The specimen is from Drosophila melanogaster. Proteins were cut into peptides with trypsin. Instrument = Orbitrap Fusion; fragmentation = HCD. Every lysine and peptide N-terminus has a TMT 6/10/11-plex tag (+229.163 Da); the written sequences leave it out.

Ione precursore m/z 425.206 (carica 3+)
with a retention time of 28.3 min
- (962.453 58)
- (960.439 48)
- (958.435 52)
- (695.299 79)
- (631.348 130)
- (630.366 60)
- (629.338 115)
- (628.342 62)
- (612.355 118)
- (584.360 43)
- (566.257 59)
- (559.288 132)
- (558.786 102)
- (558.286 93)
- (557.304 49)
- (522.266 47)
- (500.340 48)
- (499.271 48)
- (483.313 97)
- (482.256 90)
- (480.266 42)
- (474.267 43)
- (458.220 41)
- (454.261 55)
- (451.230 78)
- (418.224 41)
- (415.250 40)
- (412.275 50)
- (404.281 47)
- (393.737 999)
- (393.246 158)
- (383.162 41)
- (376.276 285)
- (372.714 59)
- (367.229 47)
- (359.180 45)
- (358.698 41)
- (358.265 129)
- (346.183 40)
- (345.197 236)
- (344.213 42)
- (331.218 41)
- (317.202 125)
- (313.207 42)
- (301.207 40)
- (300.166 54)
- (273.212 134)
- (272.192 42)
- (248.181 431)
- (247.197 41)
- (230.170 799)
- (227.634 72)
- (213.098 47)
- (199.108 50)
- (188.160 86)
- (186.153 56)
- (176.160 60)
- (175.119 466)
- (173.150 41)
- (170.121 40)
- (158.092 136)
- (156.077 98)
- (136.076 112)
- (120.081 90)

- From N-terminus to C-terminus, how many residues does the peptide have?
  Residue count: 8.

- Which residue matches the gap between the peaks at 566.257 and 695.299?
  Spacing 129.042 -> glutamate (E), residue mass 129.043.

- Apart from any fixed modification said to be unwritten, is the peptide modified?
  None to report.

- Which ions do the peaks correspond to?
  y1 +R 175.12
y3 +FE 451.23
y4 +D 566.26
y5 +E 695.30
b1 +D 345.20
b2 +H 482.26
y1-17 158.09
a1 317.20
a2 454.26
imm(F) 120.08
tag ion 230.17

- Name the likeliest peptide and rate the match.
  * DHPEDFER (0.99)

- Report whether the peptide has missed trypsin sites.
  There are none.